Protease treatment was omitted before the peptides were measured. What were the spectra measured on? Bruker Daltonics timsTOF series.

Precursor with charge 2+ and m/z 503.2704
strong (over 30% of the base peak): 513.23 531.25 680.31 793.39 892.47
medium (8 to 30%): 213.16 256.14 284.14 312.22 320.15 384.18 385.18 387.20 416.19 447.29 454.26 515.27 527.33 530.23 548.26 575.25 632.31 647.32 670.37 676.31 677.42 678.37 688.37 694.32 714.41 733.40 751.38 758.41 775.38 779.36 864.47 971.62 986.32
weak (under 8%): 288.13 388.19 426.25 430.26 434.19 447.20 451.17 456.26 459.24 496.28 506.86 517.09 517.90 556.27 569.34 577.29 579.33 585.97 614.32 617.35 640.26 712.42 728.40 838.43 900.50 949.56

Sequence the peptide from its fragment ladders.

Precursor neutral mass is 1004.526 Da (m/z 503.2704, charge state 2+).

y ions read from the C-terminal end; the starting point is water plus a proton (19.018):
y ion 434.19: +415.17 = an open gap
y ion 531.25: +97.06 = P
y ion 694.32: +163.07 = Y
y ion 793.39: +99.07 = V
y ion 892.47: +99.08 = V
Subtracting the last y ion from MH+: 113.06 = L/I

b-ion ladder, read starting at the N-terminus, from a single proton (1.007):
b2 213.16: +212.15 = maybe L/I + V; order not shown
b3 312.22: +99.06 = V
b ion 758.41: +446.19 = an open gap
MH+ - H2O - last b ion: 229.11 = maybe Q + T; order not shown

Joining the ladders at b 758.41 and y 434.19: 186.06 = W

So far the sequence reads LVVYPW[229.11], with masses in place of the unread parts. Read L as L or I.

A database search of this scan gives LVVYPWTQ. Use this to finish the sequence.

The gap of 229.11 is TQ, calculated 229.106.
Its calculated mass is 1004.533 Da, and the precursor gives 1004.526.

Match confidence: very high
Fragment matches: 434.19 is y3; 531.25 is y4; 694.32 is y5; 793.39 is y6; 892.47 is y7; 213.16 is b2; 312.22 is b3; 758.41 is b6; 416.19 is y3-H2O; 513.23 is y4-H2O; 676.31 is y5-H2O; 775.38 is y6-H2O; 385.18 is internal PWT; 447.20 is internal YPW